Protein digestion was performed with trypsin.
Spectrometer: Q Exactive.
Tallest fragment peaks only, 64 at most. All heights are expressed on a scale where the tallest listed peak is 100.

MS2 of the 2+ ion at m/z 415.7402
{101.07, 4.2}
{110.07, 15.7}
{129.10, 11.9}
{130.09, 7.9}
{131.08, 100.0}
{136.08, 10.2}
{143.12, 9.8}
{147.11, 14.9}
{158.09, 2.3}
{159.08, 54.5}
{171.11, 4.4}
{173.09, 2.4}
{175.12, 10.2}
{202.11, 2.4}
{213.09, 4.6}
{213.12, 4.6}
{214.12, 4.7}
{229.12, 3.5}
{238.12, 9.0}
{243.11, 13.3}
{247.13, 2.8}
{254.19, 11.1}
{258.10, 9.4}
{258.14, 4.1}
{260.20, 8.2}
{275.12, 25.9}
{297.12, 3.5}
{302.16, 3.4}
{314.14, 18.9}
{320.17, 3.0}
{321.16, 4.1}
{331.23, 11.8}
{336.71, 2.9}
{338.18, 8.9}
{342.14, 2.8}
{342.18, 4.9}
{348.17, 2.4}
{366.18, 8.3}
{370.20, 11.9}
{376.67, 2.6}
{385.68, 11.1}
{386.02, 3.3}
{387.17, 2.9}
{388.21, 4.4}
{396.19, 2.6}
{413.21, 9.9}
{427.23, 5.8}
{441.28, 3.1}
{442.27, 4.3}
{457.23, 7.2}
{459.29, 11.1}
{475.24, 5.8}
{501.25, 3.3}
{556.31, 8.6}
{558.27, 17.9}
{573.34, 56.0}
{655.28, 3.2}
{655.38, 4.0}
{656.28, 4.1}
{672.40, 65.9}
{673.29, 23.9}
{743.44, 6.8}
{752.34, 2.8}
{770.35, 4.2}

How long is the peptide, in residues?
8 residues.

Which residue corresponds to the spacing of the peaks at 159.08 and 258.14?
Taking the difference yields 99.06, in agreement with valine (V), residue mass 99.07.

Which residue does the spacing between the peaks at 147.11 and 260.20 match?
The interval measures 113.09 and matches leucine or isoleucine (L/I), residue mass 113.08.

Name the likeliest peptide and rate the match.
1. SAVNQALK, 0.99

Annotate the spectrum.
y1 = 147.11; y2 = 260.20; y3 = 331.23; y4 = 459.29; y5 = 573.34; y6 = 672.40; y6++ = 336.71; y7 = 743.44; b2 = 159.08; b3 = 258.14; y1-H2O = 129.10; y1-NH3 = 130.09; y4-H2O = 441.28; y4-NH3 = 442.27; y5-NH3 = 556.31; y6-NH3 = 655.38; a2 = 131.08; internal AV-CO = 143.12; internal AV = 171.11; internal VN = 214.12; internal NQ = 243.11; internal NQA = 314.14; internal VNQ = 342.18; internal AVNQ = 413.21; internal NQAL = 427.23; Imm-Q = 101.07

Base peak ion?
The peak at m/z 131.08 belongs to a2, i.e. the first 2 residues (SA), charge 1+, minus CO.

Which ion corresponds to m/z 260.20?
m/z 260.20 corresponds to y2, i.e. the last 2 residues (LK), charge 1+.

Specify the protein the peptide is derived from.
Lysine-arginine-ornithine-binding periplasmic family protein (C7S16_1465, A0AAW9D596, Burkholderia thailandensis), residues 234 to 241.

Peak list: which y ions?
y1, y2, y3, y4, y5, y6 and y7.